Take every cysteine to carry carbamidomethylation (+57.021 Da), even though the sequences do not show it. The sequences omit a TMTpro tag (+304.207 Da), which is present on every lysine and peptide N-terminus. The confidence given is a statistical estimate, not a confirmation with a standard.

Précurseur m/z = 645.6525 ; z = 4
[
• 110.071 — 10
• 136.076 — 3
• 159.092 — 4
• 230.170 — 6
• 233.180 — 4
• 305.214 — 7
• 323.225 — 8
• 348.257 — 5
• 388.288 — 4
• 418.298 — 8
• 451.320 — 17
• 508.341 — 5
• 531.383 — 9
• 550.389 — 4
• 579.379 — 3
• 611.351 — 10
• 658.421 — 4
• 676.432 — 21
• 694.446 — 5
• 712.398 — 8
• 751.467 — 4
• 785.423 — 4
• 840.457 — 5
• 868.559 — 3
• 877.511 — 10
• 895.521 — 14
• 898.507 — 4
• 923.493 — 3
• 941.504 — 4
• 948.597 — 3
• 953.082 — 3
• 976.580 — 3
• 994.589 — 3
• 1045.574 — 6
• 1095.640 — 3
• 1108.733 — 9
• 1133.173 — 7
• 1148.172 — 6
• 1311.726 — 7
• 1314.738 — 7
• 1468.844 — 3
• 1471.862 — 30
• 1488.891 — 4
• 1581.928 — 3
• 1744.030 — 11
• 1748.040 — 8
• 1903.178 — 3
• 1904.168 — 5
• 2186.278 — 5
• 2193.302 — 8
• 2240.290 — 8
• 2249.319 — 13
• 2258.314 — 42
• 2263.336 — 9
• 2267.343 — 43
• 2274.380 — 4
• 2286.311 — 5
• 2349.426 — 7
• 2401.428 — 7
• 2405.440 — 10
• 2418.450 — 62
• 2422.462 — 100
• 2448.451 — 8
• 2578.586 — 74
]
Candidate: ITRPLLLMNDKPAGK [very strong, 99%]
Modified residues: only the fixed ones
Elemental formula: C98[13C]21H206N24[15N]6O29S
Calculated mass: 2578.5814 Da
Bonds covered: 9 of 14
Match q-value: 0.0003
Residues whose order the peaks leave open: T2-R3, P4-L6, M8-D10
Annotated peaks:
[
• 110.071 — 10 ?
• 136.076 — 3 ?
• 159.092 — 4 ?
• 230.170 — 6 ?
• 233.180 — 4 ?
• 305.214 — 7 tag ion
• 323.225 — 8 ?
• 348.257 — 5 ?
• 388.288 — 4 ?
• 418.298 — 8 b1
• 451.320 — 17 y1
• 508.341 — 5 y2
• 531.383 — 9 ?
• 550.389 — 4 ?
• 579.379 — 3 y3
• 611.351 — 10 ?
• 658.421 — 4 b3-NH3
• 676.432 — 21 y4
• 694.446 — 5 ?
• 712.398 — 8 ?
• 751.467 — 4 ?
• 785.423 — 4 ?
• 840.457 — 5 ?
• 868.559 — 3 b5-NH3
• 877.511 — 10 ?
• 895.521 — 14 ?
• 898.507 — 4 ?
• 923.493 — 3 ?
• 941.504 — 4 ?
• 948.597 — 3 ?
• 953.082 — 3 y12^2
• 976.580 — 3 ?
• 994.589 — 3 ?
• 1045.574 — 6 ?
• 1095.640 — 3 ?
• 1108.733 — 9 y5
• 1133.173 — 7 ?
• 1148.172 — 6 ?
• 1311.726 — 7 ?
• 1314.738 — 7 ?
• 1468.844 — 3 y8
• 1471.862 — 30 b10
• 1488.891 — 4 ?
• 1581.928 — 3 y9
• 1744.030 — 11 ?
• 1748.040 — 8 ?
• 1903.178 — 3 ?
• 1904.168 — 5 b11
• 2186.278 — 5 ?
• 2193.302 — 8 ?
• 2240.290 — 8 ?
• 2249.319 — 13 ?
• 2258.314 — 42 ?
• 2263.336 — 9 ?
• 2267.343 — 43 ?
• 2274.380 — 4 ?
• 2286.311 — 5 ?
• 2349.426 — 7 ?
• 2401.428 — 7 ?
• 2405.440 — 10 ?
• 2418.450 — 62 ?
• 2422.462 — 100 ?
• 2448.451 — 8 ?
• 2578.586 — 74 ?
]

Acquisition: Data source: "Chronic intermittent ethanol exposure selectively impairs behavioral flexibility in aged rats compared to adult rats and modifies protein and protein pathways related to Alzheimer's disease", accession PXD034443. organism=Rattus norvegicus. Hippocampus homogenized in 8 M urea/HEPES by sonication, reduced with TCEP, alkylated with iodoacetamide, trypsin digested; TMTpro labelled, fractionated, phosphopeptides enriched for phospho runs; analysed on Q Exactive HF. Sample details: material: hippocampus; time: aged (70 weeks old at start); tmt mix: ethanol gavage and water gavage rats; fraction: 2. Protein digestion was performed with trypsin. Spectrometer: Q Exactive HF.